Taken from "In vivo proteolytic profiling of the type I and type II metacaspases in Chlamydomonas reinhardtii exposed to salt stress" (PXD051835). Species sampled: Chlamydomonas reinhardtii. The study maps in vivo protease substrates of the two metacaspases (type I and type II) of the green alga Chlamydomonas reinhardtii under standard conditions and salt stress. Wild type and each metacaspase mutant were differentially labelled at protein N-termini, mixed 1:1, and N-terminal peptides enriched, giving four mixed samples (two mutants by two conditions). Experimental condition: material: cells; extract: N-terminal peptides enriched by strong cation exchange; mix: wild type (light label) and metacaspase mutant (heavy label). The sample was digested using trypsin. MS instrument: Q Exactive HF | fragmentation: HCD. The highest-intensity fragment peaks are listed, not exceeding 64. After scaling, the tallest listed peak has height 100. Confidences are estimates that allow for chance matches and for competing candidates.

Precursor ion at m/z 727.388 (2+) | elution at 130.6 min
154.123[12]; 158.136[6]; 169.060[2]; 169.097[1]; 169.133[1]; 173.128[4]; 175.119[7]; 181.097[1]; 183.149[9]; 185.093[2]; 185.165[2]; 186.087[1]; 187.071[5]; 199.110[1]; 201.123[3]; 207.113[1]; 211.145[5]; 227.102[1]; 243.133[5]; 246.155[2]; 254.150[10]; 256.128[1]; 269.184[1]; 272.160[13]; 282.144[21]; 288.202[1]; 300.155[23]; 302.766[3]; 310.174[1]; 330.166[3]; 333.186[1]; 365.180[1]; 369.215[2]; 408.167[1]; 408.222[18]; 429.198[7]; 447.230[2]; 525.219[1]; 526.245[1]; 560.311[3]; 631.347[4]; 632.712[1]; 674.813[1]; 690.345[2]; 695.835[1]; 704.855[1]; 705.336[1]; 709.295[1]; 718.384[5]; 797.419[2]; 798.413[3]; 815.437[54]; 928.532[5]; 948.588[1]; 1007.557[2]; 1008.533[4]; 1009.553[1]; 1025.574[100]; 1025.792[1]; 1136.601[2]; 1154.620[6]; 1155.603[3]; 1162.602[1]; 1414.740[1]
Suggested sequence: (ac)-GSLEPLPSALNSAR, 0.99
Matched intensity: 82% | Cleavages seen: 12 of 13 | Species: Chlamydomonas reinhardtii | Residues whose order the peaks leave open: G1-S2
Peaks accounted for: 169.060 b2-H2O; 173.128 int. SL-CO; 175.119 y1; 183.149 int. PL-CO; 185.093 int. PS; 187.071 b2; 201.123 int. SL; 211.145 int. PL; 227.102 int. EP; 243.133 int. LE; 246.155 y2; 256.128 int. PSA; 272.160 a3; 282.144 b3-H2O; 300.155 b3; 330.166 int. SLE; 333.186 y3; 369.215 int. LPSA; 408.222 y8(2+); 429.198 b4; 447.230 y4; 526.245 b5; 560.311 y5; 631.347 y6; 718.384 y7; 797.419 y8-H2O; 798.413 y8-NH3; 815.437 y8; 928.532 y9; 1008.533 y10-NH3; 1025.574 y10; 1136.601 y11-H2O; 1154.620 y11